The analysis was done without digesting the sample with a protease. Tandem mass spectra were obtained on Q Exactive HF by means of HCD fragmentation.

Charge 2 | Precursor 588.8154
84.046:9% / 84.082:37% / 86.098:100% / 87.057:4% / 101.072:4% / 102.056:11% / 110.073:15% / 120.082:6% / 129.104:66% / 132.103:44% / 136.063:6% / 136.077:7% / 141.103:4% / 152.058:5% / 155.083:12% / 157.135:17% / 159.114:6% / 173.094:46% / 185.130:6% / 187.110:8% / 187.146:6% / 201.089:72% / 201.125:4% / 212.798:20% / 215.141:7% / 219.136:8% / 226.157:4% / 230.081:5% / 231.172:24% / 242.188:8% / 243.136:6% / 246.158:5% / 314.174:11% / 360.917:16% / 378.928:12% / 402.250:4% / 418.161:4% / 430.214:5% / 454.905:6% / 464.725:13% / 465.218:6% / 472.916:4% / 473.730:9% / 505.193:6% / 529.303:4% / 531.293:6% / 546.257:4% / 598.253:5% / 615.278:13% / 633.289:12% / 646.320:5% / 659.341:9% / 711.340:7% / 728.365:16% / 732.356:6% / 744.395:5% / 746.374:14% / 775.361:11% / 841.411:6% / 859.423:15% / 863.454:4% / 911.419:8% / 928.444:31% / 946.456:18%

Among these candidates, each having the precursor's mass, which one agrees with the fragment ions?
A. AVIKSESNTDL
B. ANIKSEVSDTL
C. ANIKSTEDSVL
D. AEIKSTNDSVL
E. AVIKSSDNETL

Best fit: D
Matching the b and y ions to the spectrum gives 1 for A, 1 for B, 7 for C, 11 for D and 1 for E.

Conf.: 99%
Fragment annotation: 132.103 (y1), 231.172 (y2), 863.454 (y8), 201.089 (b2), 314.174 (b3), 529.303 (b5), 744.395 (b7), 859.423 (b8), 430.214 (b8^2), 946.456 (b9), 473.730 (b9^2), 841.411 (b8-18), 928.444 (b9-18), 464.725 (b9-18^2), 465.218 (b9-17^2), 173.094 (a2), 159.114 (SV-28 internal), 187.110 (SV internal), 215.141 (EI-28 internal), 230.081 (ND internal), 242.188 (IK internal), 243.136 (EI internal), 418.161 (STND internal), 84.046 (imm E-18), 84.082 (imm K-17), 86.098 (imm L/I), 87.057 (imm N), 102.056 (imm E)